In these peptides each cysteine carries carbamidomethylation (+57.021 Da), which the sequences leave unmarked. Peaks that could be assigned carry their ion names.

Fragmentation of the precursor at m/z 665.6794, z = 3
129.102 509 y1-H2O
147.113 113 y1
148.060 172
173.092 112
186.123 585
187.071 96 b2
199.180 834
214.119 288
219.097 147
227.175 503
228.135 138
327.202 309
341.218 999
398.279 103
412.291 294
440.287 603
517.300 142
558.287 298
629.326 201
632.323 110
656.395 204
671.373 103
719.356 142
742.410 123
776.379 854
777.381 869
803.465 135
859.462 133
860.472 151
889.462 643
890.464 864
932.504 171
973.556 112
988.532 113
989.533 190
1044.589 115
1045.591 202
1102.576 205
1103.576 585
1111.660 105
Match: GEVVKPDPNGPTSLYFFK - low
Measured neutral mass: 1994.016 Da
Apparently also in the isolation window: IINVLGSDGKLAE (2+, m/z 664.87): y1 (148.060) | y2 (219.097) | b2 (227.175) | b3 (341.218) | b4 (440.287) | y5 (517.300) | y6 (632.323) | y7 (719.356) | y8 (776.379) | y9 (889.462) | y10 (988.532) | y11 (1102.576)

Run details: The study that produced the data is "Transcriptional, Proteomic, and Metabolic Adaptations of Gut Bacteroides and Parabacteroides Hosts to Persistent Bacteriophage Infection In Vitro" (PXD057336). The digestion used trypsin. MS instrument: Orbitrap Exploris 480 | fragmentation: HCD.